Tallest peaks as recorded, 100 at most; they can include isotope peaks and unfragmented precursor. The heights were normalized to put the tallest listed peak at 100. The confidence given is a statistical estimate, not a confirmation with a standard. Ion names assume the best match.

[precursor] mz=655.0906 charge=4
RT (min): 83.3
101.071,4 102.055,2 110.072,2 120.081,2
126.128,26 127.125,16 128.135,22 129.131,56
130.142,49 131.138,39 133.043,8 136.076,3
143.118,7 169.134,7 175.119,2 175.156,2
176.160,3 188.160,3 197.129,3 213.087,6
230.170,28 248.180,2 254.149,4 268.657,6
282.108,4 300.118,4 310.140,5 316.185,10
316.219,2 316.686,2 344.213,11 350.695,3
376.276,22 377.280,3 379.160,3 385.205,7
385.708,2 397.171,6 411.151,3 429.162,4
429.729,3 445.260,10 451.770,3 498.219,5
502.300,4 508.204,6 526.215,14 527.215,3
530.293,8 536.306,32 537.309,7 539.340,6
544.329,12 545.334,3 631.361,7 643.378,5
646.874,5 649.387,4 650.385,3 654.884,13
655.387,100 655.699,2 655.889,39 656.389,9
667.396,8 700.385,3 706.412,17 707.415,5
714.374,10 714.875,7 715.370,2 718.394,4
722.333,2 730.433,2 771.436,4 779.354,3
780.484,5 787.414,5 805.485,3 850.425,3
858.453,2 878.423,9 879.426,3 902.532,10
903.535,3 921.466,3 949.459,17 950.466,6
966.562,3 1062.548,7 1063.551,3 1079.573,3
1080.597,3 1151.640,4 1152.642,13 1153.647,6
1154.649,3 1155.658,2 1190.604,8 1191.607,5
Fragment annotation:
376.276 y1
536.306 y2
268.657 y2 2+
649.387 y3
706.412 y4
805.485 y5
902.532 y6
451.770 y6 2+
714.374 y11 2+
445.260 b2
544.329 b3
631.361 b4
718.394 b5
878.423 b6
949.459 b7
1062.548 b8
1190.604 b9
700.385 b5-H2O
850.425 a6
921.466 a7
254.149 int(PVG)
282.108 int(PDS-H2O)
300.118 int(PDS)
310.140 int(PPD)
397.171 int(PPDS)
429.162 int(PDSE)
526.215 int(PPDSE)
101.071 imm(Q)
102.055 imm(E)
133.043 imm(C(cam))
230.170 intact tag
126.128 tag reporter
127.125 tag reporter
128.135 tag reporter
129.131 tag reporter
130.142 tag reporter
131.138 tag reporter
377.280 y1 isotope
527.215 int(PPDSE) isotope
537.309 y2 isotope
545.334 b3 isotope
650.385 y3 isotope
707.415 y4 isotope
714.875 y11 2+ isotope
715.370 y11 2+ 2nd isotope
879.426 b6 isotope
903.535 y6 isotope
950.466 b7 isotope
1063.551 b8 isotope
1191.607 b9 isotope
Likeliest peptide: (+229.16)-SQVSSC(+57.02)ALQPPDSEPVGIC(+57.02)K(+229.16) (99%)
Elemental formula: C105[13C]8H187N27[15N]2O37S2
Error: +1.5 ppm
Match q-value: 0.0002
Source protein: Fetuin B (FETUB, A0A8C0NZ33)
Position in protein: 218-237
Protein's organism: Canis lupus
Precursor neutral mass: 2616.333 Da
Order not fixed by the main ion series: S1-Q2, P10-E14

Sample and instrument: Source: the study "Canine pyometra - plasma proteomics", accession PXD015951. The sample material stems from Canis lupus familiaris. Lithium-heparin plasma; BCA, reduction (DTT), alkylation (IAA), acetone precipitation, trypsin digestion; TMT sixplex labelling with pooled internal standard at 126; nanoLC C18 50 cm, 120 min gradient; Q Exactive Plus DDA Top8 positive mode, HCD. Conditions of this sample: material: blood plasma. For digestion, trypsin was used. The instrument was Q Exactive Plus.